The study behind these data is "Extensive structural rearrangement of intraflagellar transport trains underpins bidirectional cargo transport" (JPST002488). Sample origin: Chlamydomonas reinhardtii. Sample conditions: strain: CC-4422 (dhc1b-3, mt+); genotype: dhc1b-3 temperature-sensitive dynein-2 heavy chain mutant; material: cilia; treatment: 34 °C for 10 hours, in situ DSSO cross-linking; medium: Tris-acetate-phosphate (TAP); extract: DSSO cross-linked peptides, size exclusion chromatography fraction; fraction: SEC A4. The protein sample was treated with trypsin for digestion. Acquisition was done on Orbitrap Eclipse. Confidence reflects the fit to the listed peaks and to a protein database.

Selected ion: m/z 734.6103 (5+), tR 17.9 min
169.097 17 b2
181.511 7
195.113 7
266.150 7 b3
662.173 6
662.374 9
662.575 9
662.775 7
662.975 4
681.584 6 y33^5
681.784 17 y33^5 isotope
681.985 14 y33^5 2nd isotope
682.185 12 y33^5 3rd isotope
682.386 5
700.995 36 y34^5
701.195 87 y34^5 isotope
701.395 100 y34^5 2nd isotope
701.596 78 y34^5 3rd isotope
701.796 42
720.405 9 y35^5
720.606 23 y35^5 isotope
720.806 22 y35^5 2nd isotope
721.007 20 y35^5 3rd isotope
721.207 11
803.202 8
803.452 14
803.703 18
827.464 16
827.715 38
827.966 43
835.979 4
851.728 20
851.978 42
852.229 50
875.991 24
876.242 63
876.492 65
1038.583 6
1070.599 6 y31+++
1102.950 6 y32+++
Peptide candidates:
1. APPPPPPSM(+15.99)PPRPAVPVHLQHLVRPGSASVGALIGR	0.60